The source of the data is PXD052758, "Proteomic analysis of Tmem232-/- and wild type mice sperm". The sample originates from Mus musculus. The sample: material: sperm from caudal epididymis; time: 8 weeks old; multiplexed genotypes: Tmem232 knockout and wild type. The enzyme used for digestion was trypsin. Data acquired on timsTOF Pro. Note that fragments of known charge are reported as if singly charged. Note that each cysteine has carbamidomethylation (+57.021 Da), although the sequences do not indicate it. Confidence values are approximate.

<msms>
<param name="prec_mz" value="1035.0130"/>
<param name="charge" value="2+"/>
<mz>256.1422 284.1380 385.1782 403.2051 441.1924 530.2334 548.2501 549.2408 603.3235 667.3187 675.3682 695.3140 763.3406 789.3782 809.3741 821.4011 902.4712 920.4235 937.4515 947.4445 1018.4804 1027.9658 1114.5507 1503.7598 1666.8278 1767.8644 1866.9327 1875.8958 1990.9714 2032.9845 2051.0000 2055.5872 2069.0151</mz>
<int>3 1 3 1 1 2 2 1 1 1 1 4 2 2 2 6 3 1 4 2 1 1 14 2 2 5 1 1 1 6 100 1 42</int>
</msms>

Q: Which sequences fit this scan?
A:
  W(ox)VTYFNKPDIDAWELR [90%]

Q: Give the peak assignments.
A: b2-H2O (284.1380), b4-H2O (548.2501), y4 (603.3235), b5-H2O (695.3140), y7 (902.4712), b7-H2O (937.4515), y9 (1114.5507), y12 (1503.7598), y13 (1666.8278), y14 (1767.8644), y15 (1866.9327), precursor (2069.0151)

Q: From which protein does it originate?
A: Cytochrome c oxidase subunit 5A, mitochondrial (Cox5a, P12787), residues 52 to 67.

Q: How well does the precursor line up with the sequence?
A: Error in ppm: +2.9 (calculated m/z 1035.0100).

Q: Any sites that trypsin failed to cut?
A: It has none.